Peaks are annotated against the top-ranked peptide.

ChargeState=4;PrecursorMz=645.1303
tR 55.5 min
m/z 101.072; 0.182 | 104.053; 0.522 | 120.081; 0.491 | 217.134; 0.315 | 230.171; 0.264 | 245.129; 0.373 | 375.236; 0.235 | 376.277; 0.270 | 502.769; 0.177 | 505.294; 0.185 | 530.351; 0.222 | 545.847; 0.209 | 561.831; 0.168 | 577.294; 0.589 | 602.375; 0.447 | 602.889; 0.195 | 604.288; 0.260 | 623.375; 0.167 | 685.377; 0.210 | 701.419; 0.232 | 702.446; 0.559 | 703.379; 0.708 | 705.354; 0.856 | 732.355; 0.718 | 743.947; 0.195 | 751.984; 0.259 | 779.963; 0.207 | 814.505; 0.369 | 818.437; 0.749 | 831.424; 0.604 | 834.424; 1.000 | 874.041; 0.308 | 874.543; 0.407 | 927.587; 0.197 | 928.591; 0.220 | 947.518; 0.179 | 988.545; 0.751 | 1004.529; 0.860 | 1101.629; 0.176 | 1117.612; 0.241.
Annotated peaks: b4+ 732.355, b5+ 831.424, y8++ 702.446, Imm-M 104.053, Imm-F 120.081, y11++ isotope 874.543, y11++ 874.041, y1+ 376.277, intact tag 230.171, b3+ 604.288, y9++ 751.984, y5++ 545.847, Imm-Q 101.072, b15++ 1101.629
Likeliest peptide: (tmt)-QMDQVPFVSLIEDLK(tmt)K(tmt)
How sure: 90%
Modified residues: a TMT 6/10/11-plex tag on the N-terminus, a TMT 6/10/11-plex tag on K15 and a TMT 6/10/11-plex tag on K16
Chemical formula: C109[13C]12H200N23[15N]3O32S
Monoisotopic mass: 2576.4856 Da
Bond coverage: 7 of 15
Protein match: Kinectin 1 (Ktn1, A0A8I6A4W2)
Location: 788-803
Organism: Rattus norvegicus
Neutral mass: 2576.492 Da
Residues whose order the peaks leave open: Q1-D3, P6-F7, S9-I11, E12-K15

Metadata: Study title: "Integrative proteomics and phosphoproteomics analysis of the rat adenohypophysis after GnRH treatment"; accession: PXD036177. Species: Rattus norvegicus. The digestion used trypsin. Instrument = Q Exactive HF; fragmentation = HCD.